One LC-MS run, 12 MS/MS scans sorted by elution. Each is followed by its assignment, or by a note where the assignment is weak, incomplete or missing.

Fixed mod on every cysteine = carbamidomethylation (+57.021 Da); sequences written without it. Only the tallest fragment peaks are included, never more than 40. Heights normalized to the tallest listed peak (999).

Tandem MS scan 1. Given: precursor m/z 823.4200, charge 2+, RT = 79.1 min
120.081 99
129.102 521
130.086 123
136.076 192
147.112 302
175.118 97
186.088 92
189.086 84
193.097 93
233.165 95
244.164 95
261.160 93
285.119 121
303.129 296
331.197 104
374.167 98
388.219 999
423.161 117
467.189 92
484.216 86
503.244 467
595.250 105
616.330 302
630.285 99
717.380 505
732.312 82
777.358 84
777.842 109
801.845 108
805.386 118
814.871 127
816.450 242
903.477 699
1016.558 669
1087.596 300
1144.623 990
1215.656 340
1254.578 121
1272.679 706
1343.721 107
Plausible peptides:
1. TSNAGAGALSVTIDGPSK: 99%
What each peak is:
147.112  y1
331.197  y3
388.219  y4
503.244  y5
616.330  y6
717.380  y7
816.450  y8
903.477  y9
1016.558  y10
1087.596  y11
1144.623  y12
1215.656  y13
1272.679  y14
1343.721  y15
189.086  b2
303.129  b3
374.167  b4
630.285  b8
129.102  y1-H2O
130.086  y1-NH3
285.119  b3-H2O
484.216  b6-H2O
186.088  int. NA

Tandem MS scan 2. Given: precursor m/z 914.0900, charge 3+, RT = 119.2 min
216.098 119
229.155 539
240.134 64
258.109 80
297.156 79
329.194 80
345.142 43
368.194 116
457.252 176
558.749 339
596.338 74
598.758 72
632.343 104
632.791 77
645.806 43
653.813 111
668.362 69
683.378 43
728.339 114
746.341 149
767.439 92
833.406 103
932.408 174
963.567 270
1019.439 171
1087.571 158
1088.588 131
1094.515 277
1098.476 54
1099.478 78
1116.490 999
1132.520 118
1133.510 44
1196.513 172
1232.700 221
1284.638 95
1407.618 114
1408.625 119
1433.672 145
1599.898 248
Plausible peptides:
1. STSSPILSADSTSVGSFPSGESSDQGPR: 90%
What each peak is:
329.194  y3
457.252  y4
746.341  y7
932.408  y9
1019.439  y10
1116.490  y11
558.749  y11++
1407.618  y14
728.339  y7-H2O
1098.476  y11-H2O
1132.520  y23-NH3++
258.109  b3-H2O
345.142  b4-H2O
668.362  b7-H2O
1408.625  y14 isotope

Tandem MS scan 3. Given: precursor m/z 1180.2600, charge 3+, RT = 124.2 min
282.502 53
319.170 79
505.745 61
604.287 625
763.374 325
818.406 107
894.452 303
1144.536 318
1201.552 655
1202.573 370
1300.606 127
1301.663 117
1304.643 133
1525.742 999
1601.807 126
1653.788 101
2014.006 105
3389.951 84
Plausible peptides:
1. SQNYTPKPTVSTPTVNAVQPGAVGPSNELPGMSGR: 90%
What each peak is:
319.170  y3
604.287  y6
1144.536  y11
1201.552  y12
1300.606  y13
1525.742  y16
763.374  y16++
1653.788  y17
1304.643  b12
1601.807  b15
2014.006  b19
818.406  y17-H2O++

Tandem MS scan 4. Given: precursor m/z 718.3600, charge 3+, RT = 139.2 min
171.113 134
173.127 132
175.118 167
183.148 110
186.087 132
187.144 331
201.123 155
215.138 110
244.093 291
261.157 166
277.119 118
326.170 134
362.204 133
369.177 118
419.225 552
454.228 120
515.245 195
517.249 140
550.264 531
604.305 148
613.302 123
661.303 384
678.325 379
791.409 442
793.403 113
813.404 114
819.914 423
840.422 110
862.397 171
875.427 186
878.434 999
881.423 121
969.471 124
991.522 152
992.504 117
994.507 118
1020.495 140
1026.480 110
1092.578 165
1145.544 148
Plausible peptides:
1. QTDKPFDQTTISLQMGTNK: 99%
What each peak is:
261.157  y2
362.204  y3
419.225  y4
550.264  y5
678.325  y6
791.409  y7
878.434  y8
991.522  y9
1092.578  y10
661.303  y6-NH3
793.403  b14-H2O++
173.127  int. IS-CO
187.144  int. TI-CO
201.123  int. IS
215.138  int. TI
244.093  int. DQ

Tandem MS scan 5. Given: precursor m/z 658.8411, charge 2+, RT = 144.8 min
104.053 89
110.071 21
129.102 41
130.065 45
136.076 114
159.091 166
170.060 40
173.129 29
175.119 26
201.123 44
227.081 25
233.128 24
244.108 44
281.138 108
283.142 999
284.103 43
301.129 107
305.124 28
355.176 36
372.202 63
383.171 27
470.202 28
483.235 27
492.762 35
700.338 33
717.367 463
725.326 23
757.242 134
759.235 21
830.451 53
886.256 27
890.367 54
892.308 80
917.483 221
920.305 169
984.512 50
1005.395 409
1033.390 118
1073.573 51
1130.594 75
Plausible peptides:
1. WGGVSIPNSPFR: 99%
What each peak is:
175.119  y1
717.367  y6
830.451  y7
917.483  y8
1073.573  y10
1130.594  y11
244.108  b2
301.129  b3
700.338  y6-NH3
159.091  immonium W

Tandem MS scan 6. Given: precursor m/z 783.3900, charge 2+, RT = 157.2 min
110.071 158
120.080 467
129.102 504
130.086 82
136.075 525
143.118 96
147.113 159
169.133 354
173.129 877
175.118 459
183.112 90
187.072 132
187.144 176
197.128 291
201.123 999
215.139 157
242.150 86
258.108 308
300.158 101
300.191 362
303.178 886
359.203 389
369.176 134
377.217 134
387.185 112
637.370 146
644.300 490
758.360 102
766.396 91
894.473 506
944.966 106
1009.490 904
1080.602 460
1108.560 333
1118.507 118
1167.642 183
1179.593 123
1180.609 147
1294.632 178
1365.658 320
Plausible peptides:
1. SLADAVN(+0.98)QEFLTTR: 98%
What each peak is:
175.118  y1
377.217  y3
637.370  y5
766.396  y6
894.473  y7
1009.490  y8
1108.560  y9
1179.593  y10
1294.632  y11
1365.658  y12
201.123  b2
387.185  b4
359.203  y3-H2O
183.112  b2-H2O
369.176  b4-H2O
173.129  a2
187.072  int. AD
187.144  int. LT-CO
197.128  int. LT-H2O
215.139  int. LT
258.108  int. QE
120.080  immonium F

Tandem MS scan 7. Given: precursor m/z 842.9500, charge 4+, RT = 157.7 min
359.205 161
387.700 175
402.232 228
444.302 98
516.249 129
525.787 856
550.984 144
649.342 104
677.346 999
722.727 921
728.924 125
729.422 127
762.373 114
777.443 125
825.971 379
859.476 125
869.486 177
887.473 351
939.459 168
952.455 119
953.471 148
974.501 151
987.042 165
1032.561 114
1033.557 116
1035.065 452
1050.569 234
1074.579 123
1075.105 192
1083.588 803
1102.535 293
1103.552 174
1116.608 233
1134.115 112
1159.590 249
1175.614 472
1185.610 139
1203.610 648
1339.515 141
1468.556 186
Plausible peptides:
1. RASGSFAPISQTPPSFSPPPPLVPPAPEDLRR: 90%
What each peak is:
444.302  y3
1050.569  y9
525.787  y9++
728.924  y13++
777.443  y14++
825.971  y15++
550.984  y15+++
869.486  y16++
1035.065  y19++
1083.588  y20++
722.727  y20+++
1134.115  y21++
677.346  b7
387.700  b8++
887.473  b9
974.501  b10
1203.610  b12
1032.561  y9-H2O
1033.557  y9-NH3
1074.579  y20-H2O++
1185.610  b12-H2O
649.342  a7
859.476  a9
1175.614  a12
516.249  int. PPSFS
729.422  y13++ isotope

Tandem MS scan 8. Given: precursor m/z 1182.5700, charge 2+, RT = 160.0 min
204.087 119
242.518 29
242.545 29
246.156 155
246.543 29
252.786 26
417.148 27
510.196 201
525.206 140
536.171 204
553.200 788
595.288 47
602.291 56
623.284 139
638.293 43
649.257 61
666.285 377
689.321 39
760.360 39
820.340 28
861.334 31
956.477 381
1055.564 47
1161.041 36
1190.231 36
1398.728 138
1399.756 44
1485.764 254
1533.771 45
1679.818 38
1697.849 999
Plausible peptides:
1. (+43.01)-NEEHIPDSPFVVPVASPSGDAR via the M+1 peak: 90%
What each peak is:
246.156  y2
602.291  y6
689.321  y7
760.360  y8
956.477  y10
1055.564  y11
1398.728  y14
1485.764  y15
1697.849  y17
553.200  b4
666.285  b5
1679.818  y17-H2O
536.171  b4-NH3
649.257  b5-NH3
861.334  b7-NH3
525.206  a4
638.293  a5

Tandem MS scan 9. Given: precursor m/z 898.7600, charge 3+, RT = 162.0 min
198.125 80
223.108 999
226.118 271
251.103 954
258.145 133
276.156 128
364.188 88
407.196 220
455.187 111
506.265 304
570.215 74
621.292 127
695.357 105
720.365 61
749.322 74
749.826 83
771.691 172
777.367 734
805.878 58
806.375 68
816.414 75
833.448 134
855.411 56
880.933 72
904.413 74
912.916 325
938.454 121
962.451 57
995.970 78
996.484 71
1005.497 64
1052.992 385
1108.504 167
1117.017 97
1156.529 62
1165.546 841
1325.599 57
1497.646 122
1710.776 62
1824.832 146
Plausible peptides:
1. SYIPQNDDELELRDGDIVDVMEK via the M+1 peak: 90%
What each peak is:
276.156  y2
407.196  y3
506.265  y4
621.292  y5
720.365  y6
833.448  y7
1005.497  y9
695.357  y12++
816.414  y14++
880.933  y15++
938.454  y16++
995.970  y17++
1052.992  y18++
1117.017  y19++
1165.546  y20++
777.367  y20+++
251.103  b2
364.188  b3
258.145  y2-H2O
1108.504  y19-NH3++
1156.529  y20-H2O++
223.108  a2
198.125  int. PQ-CO
226.118  int. PQ
455.187  int. PQND
570.215  int. PQNDD

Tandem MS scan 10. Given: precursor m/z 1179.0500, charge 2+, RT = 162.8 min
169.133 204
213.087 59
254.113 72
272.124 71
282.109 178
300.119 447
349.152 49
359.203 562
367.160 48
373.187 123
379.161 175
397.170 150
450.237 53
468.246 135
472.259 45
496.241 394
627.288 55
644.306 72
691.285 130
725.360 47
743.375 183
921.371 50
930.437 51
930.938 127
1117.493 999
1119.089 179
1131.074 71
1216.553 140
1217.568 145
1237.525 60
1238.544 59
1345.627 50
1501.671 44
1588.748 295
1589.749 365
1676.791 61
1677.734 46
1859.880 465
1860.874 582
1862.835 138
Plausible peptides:
1. (+42.01)-DGSPVPSSPFQVPVTEGCDPSR: 90%
What each peak is:
359.203  y3
691.285  y6
921.371  y8
1117.493  y10
1216.553  y11
1588.748  y14
1859.880  y17
930.437  y17++
254.113  int. PSS-H2O
272.124  int. PSS
282.109  int. DPS-H2O
300.119  int. DPS
373.187  int. PFQ
468.246  int. PVPSS
472.259  int. PFQV
644.306  int. PSSPFQ
1589.749  y14 isotope
1860.874  y17 isotope

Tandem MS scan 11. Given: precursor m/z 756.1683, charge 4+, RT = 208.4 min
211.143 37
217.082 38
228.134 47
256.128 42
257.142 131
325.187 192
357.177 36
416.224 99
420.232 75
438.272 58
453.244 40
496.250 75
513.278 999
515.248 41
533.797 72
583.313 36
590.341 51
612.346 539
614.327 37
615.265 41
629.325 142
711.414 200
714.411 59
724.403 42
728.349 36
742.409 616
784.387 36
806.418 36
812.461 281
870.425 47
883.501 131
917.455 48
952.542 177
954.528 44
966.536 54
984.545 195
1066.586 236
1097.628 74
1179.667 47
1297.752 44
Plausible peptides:
1. KVGSAADIPINISETDLSLLTATVVPPSGR: 99%
What each peak is:
416.224  y4
513.278  y5
257.142  y5++
612.346  y6
711.414  y7
812.461  y8
883.501  y9
984.545  y10
1097.628  y11
1297.752  y13
629.325  b7
742.409  b8
420.232  b9++
952.542  b10
1066.586  b11
533.797  b11++
1179.667  b12
590.341  b12++
806.418  b16++
496.250  y5-NH3
966.536  y10-H2O
211.143  b2-NH3
724.403  b8-H2O
714.411  a8
217.082  int. SE
228.134  int. IN
325.187  int. PIN
438.272  int. IPIN

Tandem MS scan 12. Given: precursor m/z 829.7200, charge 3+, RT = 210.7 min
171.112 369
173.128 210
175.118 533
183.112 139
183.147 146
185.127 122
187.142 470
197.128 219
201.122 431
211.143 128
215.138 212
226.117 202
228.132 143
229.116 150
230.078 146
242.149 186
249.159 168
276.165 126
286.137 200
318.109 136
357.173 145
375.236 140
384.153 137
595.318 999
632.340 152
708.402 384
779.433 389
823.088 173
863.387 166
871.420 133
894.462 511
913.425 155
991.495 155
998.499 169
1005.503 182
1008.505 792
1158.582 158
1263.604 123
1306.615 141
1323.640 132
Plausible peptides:
1. AVDAMDFINDATDVNDALGYVTR via the M+1 peak: 70%
2. AVDAMDFIN(+0.98)DATDVNDALGYVTR: 15%
A deamidated peptide is hard to tell from a heavier isotope of the unmodified one.
What each peak is under the best match:
175.118  y1
276.165  y2
375.236  y3
595.318  y5
708.402  y6
779.433  y7
894.462  y8
1008.505  y9
1323.640  y12
171.112  b2
286.137  b3
357.173  b4
863.387  b8
991.495  y9-NH3
1306.615  y12-NH3
173.128  int. VT-CO
183.112  int. VT-H2O
185.127  int. AL
201.122  int. VT
228.132  int. IN
230.078  int. ND
242.149  int. ALG
318.109  int. DAM

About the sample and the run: The biological material was derived from Homo sapiens. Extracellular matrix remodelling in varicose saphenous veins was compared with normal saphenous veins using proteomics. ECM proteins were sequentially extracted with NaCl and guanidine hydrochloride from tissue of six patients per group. Experimental condition: material: saphenous vein tissue; clinical group: varicose vein; extract: 4 M guanidine hydrochloride extract. Fragment ions were generated by HCD.